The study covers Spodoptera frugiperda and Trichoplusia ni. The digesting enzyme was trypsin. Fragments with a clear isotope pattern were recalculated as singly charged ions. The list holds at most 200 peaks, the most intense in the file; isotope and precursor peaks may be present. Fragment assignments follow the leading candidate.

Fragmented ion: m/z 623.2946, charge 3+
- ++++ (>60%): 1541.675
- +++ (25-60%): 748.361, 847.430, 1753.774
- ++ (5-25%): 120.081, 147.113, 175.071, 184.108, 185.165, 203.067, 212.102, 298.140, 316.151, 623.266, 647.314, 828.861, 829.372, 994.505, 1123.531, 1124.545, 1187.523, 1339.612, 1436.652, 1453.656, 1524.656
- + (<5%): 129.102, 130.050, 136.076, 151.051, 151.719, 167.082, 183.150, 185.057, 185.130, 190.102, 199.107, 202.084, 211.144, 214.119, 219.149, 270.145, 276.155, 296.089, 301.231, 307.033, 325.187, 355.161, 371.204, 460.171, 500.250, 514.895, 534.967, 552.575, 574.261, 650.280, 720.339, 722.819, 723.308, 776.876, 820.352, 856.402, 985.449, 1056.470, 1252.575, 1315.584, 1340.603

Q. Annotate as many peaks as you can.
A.
147.113 y1 +K
371.204 y3 +SH
500.250 y4 +E
647.314 y5 +F
748.361 y6 +T
847.430 y7 +V
994.505 y8 +F
1123.531 y9 +E
1252.575 y10 +E
1339.612 y11 +S
1453.656 y12 +N
776.876 y13++ +V
203.067 b2 +DS
316.151 b3 +L
129.102 y1-H2O
1436.652 y12-NH3
185.057 b2-H2O
298.140 b3-H2O
175.071 a2
202.084 internal NS
214.119 internal VN
460.171 internal NSEE
120.081 immonium F

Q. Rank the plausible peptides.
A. DSLVNSEEFVTFESHK 99%

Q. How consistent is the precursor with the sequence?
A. The calculated m/z is 623.2951, so the error is -0.9 ppm.

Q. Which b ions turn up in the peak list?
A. b2 and b3.

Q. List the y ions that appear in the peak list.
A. y1, y3, y4, y5, y6, y7, y8, y9, y10, y11, y12 and y13.

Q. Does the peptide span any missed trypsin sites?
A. The peptide contains none.